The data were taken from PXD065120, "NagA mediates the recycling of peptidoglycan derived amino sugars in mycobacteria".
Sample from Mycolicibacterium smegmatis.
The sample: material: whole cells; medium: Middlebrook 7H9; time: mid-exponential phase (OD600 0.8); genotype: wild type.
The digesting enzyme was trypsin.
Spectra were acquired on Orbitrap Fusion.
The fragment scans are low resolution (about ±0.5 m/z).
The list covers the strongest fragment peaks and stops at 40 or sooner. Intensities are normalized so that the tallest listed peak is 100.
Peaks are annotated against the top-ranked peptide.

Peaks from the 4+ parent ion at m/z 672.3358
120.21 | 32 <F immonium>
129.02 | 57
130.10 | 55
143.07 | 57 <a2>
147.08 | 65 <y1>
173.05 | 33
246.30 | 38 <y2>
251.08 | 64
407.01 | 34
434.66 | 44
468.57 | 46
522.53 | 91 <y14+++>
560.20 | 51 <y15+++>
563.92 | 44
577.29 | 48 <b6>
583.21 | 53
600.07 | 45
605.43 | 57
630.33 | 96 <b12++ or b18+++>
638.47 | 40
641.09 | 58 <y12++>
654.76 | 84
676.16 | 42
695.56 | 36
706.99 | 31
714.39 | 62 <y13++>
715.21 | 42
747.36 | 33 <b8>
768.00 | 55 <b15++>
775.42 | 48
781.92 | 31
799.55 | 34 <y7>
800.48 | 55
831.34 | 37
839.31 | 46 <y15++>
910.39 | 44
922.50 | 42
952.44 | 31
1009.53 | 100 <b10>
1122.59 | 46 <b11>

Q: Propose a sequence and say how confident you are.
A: {"AVGPHDVAFDIHFAGICHSDIHTVK": "secure"}

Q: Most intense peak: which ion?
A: m/z 1009.53 is identified as b10, representing the first 10 residues (AVGPHDVAFD), charge 1+.

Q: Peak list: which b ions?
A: b6, b8, b10, b11 and b15.

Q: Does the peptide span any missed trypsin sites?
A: No site was missed.